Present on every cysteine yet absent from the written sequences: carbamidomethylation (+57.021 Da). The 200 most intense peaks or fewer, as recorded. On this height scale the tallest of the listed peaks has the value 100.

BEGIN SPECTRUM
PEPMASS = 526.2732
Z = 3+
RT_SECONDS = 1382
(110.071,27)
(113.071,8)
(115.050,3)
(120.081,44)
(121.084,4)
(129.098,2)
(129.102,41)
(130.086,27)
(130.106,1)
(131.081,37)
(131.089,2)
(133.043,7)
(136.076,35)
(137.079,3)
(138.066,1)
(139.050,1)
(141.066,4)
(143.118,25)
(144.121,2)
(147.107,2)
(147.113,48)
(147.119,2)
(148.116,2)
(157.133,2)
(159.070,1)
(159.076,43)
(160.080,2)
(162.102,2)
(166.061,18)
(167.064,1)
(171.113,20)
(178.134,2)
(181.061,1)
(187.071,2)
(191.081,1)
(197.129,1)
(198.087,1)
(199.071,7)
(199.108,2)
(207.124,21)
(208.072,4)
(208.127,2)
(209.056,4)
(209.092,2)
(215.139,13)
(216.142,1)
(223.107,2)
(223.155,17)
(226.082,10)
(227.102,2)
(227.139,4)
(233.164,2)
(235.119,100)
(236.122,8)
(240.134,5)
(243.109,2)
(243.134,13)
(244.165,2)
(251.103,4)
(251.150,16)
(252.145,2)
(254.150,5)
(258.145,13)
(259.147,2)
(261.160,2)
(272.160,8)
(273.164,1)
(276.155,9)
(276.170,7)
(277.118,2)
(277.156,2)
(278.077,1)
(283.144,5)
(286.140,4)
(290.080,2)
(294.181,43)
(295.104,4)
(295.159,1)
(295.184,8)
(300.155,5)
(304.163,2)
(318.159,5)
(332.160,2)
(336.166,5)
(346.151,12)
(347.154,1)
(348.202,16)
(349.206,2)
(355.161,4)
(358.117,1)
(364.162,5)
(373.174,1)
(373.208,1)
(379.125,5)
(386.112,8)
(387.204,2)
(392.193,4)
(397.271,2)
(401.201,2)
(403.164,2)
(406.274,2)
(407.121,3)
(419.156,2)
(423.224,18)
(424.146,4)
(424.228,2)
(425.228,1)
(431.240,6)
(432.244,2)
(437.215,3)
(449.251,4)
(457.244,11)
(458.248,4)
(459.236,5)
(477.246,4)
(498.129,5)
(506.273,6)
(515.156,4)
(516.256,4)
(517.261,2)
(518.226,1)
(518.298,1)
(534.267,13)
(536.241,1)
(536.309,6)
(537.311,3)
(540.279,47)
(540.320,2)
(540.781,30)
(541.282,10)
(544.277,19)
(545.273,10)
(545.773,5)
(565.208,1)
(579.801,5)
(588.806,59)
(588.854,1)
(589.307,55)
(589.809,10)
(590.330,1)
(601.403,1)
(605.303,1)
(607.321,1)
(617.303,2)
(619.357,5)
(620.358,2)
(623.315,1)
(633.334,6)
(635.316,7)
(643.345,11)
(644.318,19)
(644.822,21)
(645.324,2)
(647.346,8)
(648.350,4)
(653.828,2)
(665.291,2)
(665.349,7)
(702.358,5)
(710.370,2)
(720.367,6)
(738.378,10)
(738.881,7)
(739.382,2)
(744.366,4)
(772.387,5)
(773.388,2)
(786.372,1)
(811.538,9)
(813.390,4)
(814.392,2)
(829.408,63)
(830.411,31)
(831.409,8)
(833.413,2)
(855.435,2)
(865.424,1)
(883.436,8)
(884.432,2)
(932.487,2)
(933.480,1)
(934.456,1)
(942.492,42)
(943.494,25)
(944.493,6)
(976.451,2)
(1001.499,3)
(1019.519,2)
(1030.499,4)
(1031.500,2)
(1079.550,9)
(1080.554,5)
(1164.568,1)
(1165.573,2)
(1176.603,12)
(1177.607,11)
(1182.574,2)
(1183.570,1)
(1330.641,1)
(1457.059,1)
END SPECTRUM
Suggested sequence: TGLEPHIGEVSYFK
Assignment confidence: secure
Other candidates: none found
PTMs: none
Calculated monoisotopic mass: 1575.7933 Da
Error: +2.8 ppm
Backbone bonds with an ion: 13 of 13
Measured neutral mass: 1575.798 Da
Residues the ladder does not order: none
Fragment annotation: 147.113 is y1; 294.181 is y2; 457.244 is y3; 544.277 is y4; 643.345 is y5; 772.387 is y6; 829.408 is y7; 942.492 is y8; 1079.550 is y9; 540.279 is y9++; 1176.603 is y10; 588.806 is y10++; 738.378 is y13++; 159.076 is b2; 272.160 is b3; 401.201 is b4; 635.316 is b6; 318.159 is b6++; 934.456 is b9; 129.102 is y1-H2O; 130.086 is y1-NH3; 276.170 is y2-H2O; 579.801 is y10-H2O++; 644.318 is y11-H2O++; 141.066 is b2-H2O; 254.150 is b3-H2O; 617.303 is b6-H2O; 131.081 is a2; 244.165 is a3; 373.208 is a4; 607.321 is a6; 143.118 is int. GL-CO; 171.113 is int. GL; 187.071 is int. GE; 199.108 is int. EP-CO; 207.124 is int. PH-CO; 209.092 is int. EP-H2O; 215.139 is int. LE-CO; 223.107 is int. SY-CO; 223.155 is int. HI-CO; 227.102 is int. EP; 235.119 is int. PH; 243.134 is int. LE; 251.103 is int. SY; 251.150 is int. HI; 286.140 is int. GEV; 300.155 is int. GLE; 346.151 is int. EPH-H2O; 348.202 is int. PHI; 364.162 is int. EPH; 373.174 is int. GEVS; 437.215 is int. HIGE; 477.246 is int. LEPH; 534.267 is int. PHIGE; 633.334 is int. PHIGEV; 110.071 is immonium H; 120.081 is immonium F; 136.076 is immonium Y; 121.084 is immonium F isotope; 130.106 is y1-H2O isotope; 131.089 is y1-NH3 isotope; 137.079 is immonium Y isotope; 144.121 is int. GL-CO isotope; 148.116 is y1 isotope; 160.080 is b2 isotope; 208.127 is int. PH-CO isotope; 216.142 is int. LE-CO isotope; 236.122 is int. PH isotope; 273.164 is b3 isotope; 295.184 is y2 isotope; 347.154 is int. EPH-H2O isotope; 349.206 is int. PHI isotope; 458.248 is y3 isotope; 540.781 is y9++ isotope; 541.282 is y9++ 2nd isotope; 589.307 is y10++ isotope; 589.809 is y10++ 2nd isotope; 644.822 is y11-H2O++ isotope; 645.324 is y11-H2O++ 2nd isotope; 738.881 is y13++ isotope; 739.382 is y13++ 2nd isotope; 773.388 is y6 isotope; 830.411 is y7 isotope; 831.409 is y7 2nd isotope; 943.494 is y8 isotope; 944.493 is y8 2nd isotope; 1080.554 is y9 isotope; 1177.607 is y10 isotope

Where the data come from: Peptides were generated by digestion with trypsin. The instrument was Q Exactive, and the fragmentation method was HCD.